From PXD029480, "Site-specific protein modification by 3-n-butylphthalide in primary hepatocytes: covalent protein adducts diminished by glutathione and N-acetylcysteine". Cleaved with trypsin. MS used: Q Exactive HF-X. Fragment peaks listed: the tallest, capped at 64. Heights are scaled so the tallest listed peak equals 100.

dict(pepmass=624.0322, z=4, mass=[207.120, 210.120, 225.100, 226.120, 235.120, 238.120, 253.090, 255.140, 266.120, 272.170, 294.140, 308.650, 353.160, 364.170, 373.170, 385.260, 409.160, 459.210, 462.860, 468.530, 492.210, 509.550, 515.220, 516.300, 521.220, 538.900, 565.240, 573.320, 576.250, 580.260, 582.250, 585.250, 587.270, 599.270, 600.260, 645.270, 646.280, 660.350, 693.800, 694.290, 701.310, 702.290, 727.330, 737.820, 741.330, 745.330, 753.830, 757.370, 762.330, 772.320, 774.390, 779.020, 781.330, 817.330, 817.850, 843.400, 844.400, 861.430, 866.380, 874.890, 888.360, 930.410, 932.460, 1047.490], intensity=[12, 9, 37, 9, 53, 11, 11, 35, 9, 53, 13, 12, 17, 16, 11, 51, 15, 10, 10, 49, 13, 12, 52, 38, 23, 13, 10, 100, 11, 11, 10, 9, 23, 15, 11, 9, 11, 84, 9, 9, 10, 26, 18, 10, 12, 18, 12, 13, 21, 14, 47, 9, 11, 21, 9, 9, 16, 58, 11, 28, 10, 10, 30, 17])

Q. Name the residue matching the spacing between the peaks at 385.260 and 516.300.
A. The match is methionine (M): gap 131.040, residue mass 131.040.

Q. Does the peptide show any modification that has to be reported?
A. None.

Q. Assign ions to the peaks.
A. 272.170 y_2, 385.260 y_3, 516.300 y_4, 573.320 y_5, 660.350 y_6, 774.390 y_7, 861.430 y_8, 932.460 y_9, 1047.490 y_10, 693.800 y_13^2, 762.330 y_14^2, 874.890 y_16^2, 779.020 y_21^3, 745.330 b_7, 373.170 b_7^2, 781.330 b_14^2, 521.220 b_14^3, 741.330 b_21^3, 757.370 y_7-NH3, 843.400 y_8-H2O, 844.400 y_8-NH3, 753.830 y_14-NH3^2, 817.850 y_15-NH3^2, 866.380 y_16-NH3^2, 930.410 y_17-NH3^2, 238.120 b_3-H2O, 599.270 b_6-H2O, 727.330 b_7-H2O, 364.170 b_7-H2O^2, 646.280 b_12-H2O^2, 772.320 b_14-H2O^2, 225.100 int. HS, 226.120 int. QP, 235.120 int. PH, 459.210 int. PHSH, 565.240 int. PQHSD, 587.270 int. PHSHQ, 702.290 int. PQHSDH

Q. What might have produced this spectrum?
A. GTPHSHQPQHSDHDASNSGMLPR (near certain)